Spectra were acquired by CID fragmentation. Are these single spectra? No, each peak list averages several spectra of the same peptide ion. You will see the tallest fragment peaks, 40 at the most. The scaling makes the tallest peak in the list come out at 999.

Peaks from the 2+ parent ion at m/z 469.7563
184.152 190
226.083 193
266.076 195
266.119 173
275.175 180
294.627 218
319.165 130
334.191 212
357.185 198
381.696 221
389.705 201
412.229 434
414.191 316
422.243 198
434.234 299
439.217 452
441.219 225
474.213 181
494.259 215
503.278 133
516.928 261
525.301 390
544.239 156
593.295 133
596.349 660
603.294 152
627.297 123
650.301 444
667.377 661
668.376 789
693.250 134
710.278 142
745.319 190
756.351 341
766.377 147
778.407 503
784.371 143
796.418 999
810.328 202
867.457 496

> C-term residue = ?
Lysine, i.e. K.

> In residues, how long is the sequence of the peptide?
The peptide has 9 residues.

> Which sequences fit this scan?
{"AAEAALHQK": 0.99}

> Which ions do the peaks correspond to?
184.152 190 ?
226.083 193 ?
266.076 195 ?
266.119 173 internal HQ
275.175 180 y2
294.627 218 ?
319.165 130 ?
334.191 212 y6 2+
357.185 198 ?
381.696 221 ?
389.705 201 y7-H2O 2+
412.229 434 y3
414.191 316 b5
422.243 198 ?
434.234 299 y8 2+
439.217 452 ?
441.219 225 ?
474.213 181 ?
494.259 215 ?
503.278 133 ?
516.928 261 ?
525.301 390 y4
544.239 156 ?
593.295 133 ?
596.349 660 y5
603.294 152 ?
627.297 123 ?
650.301 444 ?
667.377 661 y6
668.376 789 ?
693.250 134 ?
710.278 142 ?
745.319 190 ?
756.351 341 ?
766.377 147 ?
778.407 503 y7-H2O
784.371 143 ?
796.418 999 y7
810.328 202 ?
867.457 496 y8